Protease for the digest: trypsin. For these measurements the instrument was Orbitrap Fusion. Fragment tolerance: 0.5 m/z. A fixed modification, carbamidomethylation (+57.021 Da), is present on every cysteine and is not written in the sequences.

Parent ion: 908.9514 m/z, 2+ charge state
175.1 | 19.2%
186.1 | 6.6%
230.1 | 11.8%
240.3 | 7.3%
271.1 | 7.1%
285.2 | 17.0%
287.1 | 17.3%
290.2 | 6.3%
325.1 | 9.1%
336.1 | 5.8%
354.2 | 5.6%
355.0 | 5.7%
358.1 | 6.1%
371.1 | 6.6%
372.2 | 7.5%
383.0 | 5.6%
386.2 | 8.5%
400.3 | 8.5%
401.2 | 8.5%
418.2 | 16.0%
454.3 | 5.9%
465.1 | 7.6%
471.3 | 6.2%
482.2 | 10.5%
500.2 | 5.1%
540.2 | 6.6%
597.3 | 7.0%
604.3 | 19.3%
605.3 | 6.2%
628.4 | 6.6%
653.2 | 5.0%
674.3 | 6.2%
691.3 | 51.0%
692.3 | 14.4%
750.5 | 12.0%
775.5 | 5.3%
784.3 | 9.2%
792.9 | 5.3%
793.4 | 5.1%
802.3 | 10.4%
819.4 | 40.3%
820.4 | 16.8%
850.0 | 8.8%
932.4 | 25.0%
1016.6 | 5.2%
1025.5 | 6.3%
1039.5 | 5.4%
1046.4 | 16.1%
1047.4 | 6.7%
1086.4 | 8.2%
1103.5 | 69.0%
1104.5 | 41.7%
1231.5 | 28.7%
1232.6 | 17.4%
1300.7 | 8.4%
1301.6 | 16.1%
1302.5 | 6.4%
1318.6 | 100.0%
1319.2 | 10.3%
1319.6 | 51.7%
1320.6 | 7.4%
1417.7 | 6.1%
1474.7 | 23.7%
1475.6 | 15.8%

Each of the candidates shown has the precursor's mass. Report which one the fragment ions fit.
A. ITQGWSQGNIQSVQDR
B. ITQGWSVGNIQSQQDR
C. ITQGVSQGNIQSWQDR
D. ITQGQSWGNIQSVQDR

The peptide is ITQGVSQGNIQSWQDR (C).

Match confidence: confident
Interpreted peaks: y11 at 1318.6 | y9 at 1103.5 | y5 at 691.3 | y9 iso1 at 1104.5 | y6 at 819.4 | y10 at 1231.5 | y7 at 932.4 | y13 at 1474.7 | y4 at 604.3 | y1 at 175.1 | y10 iso1 at 1232.6 | y6 iso1 at 820.4 | y11-NH3 at 1301.6 | y8 at 1046.4 | y3 at 418.2 | y13 iso1 at 1475.6 | y5 iso1 at 692.3 | b5-NH3 at 482.2 | y6-NH3 or y14^2 at 802.3 | b3-H2O at 325.1 | y3-NH3 at 401.2 | b4 at 400.3 | y11-H2O at 1300.7 | y9-NH3 at 1086.4 | a4 at 372.2 | y8 iso1 at 1047.4 | y11-NH3 iso1 at 1302.5 | y2 at 290.2 | y5-NH3 at 674.3 | a5 at 471.3 | y4 iso1 at 605.3 | y12 at 1417.7 | y14-H2O^2 at 792.9